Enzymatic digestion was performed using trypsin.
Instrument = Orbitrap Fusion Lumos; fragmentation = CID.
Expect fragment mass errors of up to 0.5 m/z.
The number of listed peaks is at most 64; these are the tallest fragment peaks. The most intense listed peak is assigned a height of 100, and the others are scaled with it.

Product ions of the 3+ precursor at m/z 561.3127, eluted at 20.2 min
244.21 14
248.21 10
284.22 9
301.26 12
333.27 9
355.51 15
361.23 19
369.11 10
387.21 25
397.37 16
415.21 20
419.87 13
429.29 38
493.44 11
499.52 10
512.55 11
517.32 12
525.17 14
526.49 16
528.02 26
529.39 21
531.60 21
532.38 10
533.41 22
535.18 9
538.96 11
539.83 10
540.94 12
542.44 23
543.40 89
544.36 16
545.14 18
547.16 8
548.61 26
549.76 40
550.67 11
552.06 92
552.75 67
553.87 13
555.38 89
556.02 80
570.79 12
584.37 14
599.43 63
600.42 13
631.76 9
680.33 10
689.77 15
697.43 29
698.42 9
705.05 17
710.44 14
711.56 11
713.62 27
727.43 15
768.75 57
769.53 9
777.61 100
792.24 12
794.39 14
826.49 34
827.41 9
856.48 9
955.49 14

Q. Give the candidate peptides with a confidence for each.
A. KQQQALEEQGLGKPK - 99%

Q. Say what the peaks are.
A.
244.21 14 y(2)
248.21 10 n/a
284.22 9 n/a
301.26 12 n/a
333.27 9 n/a
355.51 15 n/a
361.23 19 n/a
369.11 10 n/a
387.21 25 n/a
397.37 16 n/a
415.21 20 n/a
419.87 13 n/a
429.29 38 y(4)
493.44 11 y(9)++
499.52 10 n/a
512.55 11 n/a
517.32 12 n/a
525.17 14 n/a
526.49 16 n/a
528.02 26 n/a
529.39 21 n/a
531.60 21 n/a
532.38 10 n/a
533.41 22 n/a
535.18 9 n/a
538.96 11 n/a
539.83 10 n/a
540.94 12 n/a
542.44 23 y(5)
543.40 89 n/a
544.36 16 n/a
545.14 18 n/a
547.16 8 n/a
548.61 26 n/a
549.76 40 y(10)++
550.67 11 n/a
552.06 92 n/a
552.75 67 n/a
553.87 13 n/a
555.38 89 p-H2O+++
556.02 80 n/a
570.79 12 b(10)++
584.37 14 b(5)
599.43 63 y(6)
600.42 13 y(6) M+1
631.76 9 n/a
680.33 10 n/a
689.77 15 n/a
697.43 29 b(6)
698.42 9 b(6) M+1
705.05 17 n/a
710.44 14 n/a
711.56 11 n/a
713.62 27 y(13)++
727.43 15 y(7)
768.75 57 b(14)++
769.53 9 n/a
777.61 100 y(14)++
792.24 12 n/a
794.39 14 n/a
826.49 34 b(7)
827.41 9 b(7) M+1
856.48 9 y(8)
955.49 14 b(8)

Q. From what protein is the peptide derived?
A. Calmodulin-regulated spectrin-associated protein 1 (Camsap1, A2AHC3), residues 1329 to 1343.

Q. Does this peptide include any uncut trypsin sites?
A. 1 left uncut: after K1.

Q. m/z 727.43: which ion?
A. The peak at m/z 727.43 is y(7): the last 7 residues (QGLGKPK), charge 1+.

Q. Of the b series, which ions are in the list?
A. b5, b6, b7, b8, b10 and b14.